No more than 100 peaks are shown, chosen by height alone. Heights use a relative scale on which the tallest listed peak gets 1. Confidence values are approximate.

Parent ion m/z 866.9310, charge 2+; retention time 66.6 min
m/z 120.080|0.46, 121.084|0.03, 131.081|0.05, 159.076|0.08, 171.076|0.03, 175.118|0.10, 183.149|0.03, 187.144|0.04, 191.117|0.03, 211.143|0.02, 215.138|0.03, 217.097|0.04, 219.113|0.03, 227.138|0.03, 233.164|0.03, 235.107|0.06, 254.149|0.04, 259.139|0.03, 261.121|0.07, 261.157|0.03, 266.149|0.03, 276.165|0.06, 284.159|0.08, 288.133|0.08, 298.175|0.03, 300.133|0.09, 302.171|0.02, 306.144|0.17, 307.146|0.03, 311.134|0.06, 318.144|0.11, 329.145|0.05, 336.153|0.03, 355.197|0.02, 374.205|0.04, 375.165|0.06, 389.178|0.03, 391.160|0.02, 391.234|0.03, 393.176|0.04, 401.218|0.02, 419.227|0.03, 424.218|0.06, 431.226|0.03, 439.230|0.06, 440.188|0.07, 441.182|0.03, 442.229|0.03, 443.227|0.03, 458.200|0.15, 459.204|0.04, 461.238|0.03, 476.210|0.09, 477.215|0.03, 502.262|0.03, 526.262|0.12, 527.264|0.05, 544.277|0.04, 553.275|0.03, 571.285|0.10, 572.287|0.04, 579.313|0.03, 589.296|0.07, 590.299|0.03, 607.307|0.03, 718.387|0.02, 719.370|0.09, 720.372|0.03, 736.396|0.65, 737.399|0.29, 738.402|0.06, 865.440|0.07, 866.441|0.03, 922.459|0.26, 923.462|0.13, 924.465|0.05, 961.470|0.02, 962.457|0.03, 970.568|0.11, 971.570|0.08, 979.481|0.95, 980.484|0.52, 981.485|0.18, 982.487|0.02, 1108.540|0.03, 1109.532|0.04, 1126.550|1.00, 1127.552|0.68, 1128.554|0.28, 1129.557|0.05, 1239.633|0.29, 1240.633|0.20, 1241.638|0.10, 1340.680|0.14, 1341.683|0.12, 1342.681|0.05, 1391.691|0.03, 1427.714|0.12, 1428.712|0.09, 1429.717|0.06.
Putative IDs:
* SAFSTLFGGEPLSYTR [almost certain]
Mods: none | Elemental formula: C79H117N19O25 | Intensity explained: 85% | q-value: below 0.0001 | Observed mass: 1731.847 Da | Residues whose order the peaks leave open: S1-A2, G9-E10, P11-L12
Marked peaks: 120.08 [immonium F]; 121.08 [immonium F isotope]; 131.08 [a2]; 159.08 [b2]; 175.12 [y1]; 183.15 [int(PL-CO)]; 187.14 [int(TL-CO)]; 191.12 [int(AF-CO)]; 211.14 [int(PL)]; 215.14 [int(TL)]; 217.10 [int(FS-H2O)]; 219.11 [int(AF)]; 233.16 [int(LF-CO)]; 235.11 [int(FS)]; 259.14 [y2-NH3]; 261.16 [int(LF)]; 276.17 [y2]; 284.16 [int(STL-H2O)]; 288.13 [b3-H2O]; 298.18 [int(PLS)]; 302.17 [int(STL)]; 306.14 [b3]; 307.15 [b3 isotope]; 318.14 [int(FST-H2O)]; 336.15 [int(FST)]; 375.17 [b4-H2O]; 391.16 [int(FGGE)]; 393.18 [b4]; 419.23 [int(TLFG)]; 439.23 [y3]; 461.24 [int(PLSY)]; 476.21 [b5-H2O]; 477.22 [b5-H2O isotope]; 526.26 [y4]; 527.26 [y4 isotope]; 579.31 [a6]; 589.30 [b6-H2O]; 590.30 [b6-H2O isotope]; 607.31 [b6]; 718.39 [y6-H2O]; 719.37 [y6-NH3]; 720.37 [y6-NH3 isotope]; 736.40 [y6]; 737.40 [y6 isotope]; 738.40 [y6 2nd isotope]; 922.46 [y8]; 923.46 [y8 isotope]; 924.47 [y8 2nd isotope]; 961.47 [y9-H2O]; 962.46 [y9-NH3]; 979.48 [y9]; 980.48 [y9 isotope]; 981.49 [y9 2nd isotope]; 982.49 [y9 3rd isotope]; 1108.54 [y10-H2O]; 1109.53 [y10-NH3]; 1126.55 [y10]; 1127.55 [y10 isotope]; 1128.55 [y10 2nd isotope]; 1129.56 [y10 3rd isotope]; 1239.63 [y11]; 1240.63 [y11 isotope]; 1241.64 [y11 2nd isotope]; 1340.68 [y12]; 1341.68 [y12 isotope]; 1342.68 [y12 2nd isotope]; 1427.71 [y13]; 1428.71 [y13 isotope]; 1429.72 [y13 2nd isotope]

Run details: Organism of origin: Canis lupus familiaris. The study asks how oncogenic hepatocytes trigger cell competition through FGF21, and whether S-nitrosylation of ASK1 drives this. This proteomics run maps S-nitrosylated cysteines on FLAG-tagged canine ASK1 from MDCK cells after tetracycline-induced Scrib knockdown. Recorded for this sample: strain: MDCK; material: cells; genotype: FLAG-tagged ASK1 stable expression with tetracycline-inducible Scrib shRNA; extract: biotin switch, anti-FLAG immunoprecipitation of ASK1, trypsin digest. Proteins were proteolysed with trypsin. Data were collected on Q Exactive.